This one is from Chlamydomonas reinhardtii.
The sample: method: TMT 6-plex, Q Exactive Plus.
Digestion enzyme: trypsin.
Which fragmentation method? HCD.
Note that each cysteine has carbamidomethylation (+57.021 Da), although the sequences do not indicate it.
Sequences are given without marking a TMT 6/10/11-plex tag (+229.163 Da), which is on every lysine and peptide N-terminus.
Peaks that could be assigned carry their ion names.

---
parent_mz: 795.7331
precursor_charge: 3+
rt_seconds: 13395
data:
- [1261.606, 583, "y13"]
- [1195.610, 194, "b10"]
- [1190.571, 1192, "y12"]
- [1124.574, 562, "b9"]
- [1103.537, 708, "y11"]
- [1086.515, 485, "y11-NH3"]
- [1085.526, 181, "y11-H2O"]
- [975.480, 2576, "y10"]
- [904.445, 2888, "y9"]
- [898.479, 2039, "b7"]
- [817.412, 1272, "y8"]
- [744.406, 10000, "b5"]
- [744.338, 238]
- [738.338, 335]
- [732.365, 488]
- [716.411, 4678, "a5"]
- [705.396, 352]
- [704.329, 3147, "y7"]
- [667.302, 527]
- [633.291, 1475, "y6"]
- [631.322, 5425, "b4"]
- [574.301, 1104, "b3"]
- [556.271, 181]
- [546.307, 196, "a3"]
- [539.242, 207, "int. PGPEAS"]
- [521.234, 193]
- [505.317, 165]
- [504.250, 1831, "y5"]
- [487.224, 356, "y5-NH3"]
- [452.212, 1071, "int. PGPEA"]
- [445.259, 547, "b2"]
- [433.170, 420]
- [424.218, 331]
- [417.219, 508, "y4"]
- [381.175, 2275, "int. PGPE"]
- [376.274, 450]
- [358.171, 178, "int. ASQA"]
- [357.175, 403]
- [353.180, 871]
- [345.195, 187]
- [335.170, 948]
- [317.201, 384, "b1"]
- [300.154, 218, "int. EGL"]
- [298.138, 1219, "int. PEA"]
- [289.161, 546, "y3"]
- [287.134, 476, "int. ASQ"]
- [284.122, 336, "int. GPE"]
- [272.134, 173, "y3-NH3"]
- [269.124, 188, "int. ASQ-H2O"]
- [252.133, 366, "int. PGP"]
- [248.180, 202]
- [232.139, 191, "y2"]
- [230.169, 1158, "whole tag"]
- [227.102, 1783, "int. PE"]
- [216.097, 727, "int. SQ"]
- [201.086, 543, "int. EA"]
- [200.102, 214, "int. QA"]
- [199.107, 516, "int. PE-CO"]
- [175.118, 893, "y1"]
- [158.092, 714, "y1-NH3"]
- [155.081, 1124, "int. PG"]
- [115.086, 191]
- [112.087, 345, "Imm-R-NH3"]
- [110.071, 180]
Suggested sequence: SQEGLPGPEASQASLAESQGGR
Confidence: 0.99
Modified residues: only the fixed ones
Mass error: +0.2 ppm
Share of listed intensity explained: 90%
Cleavages seen: 19 of 21
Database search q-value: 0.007
Neutral mass: 2384.177 Da
Termini: one end was not made by the enzyme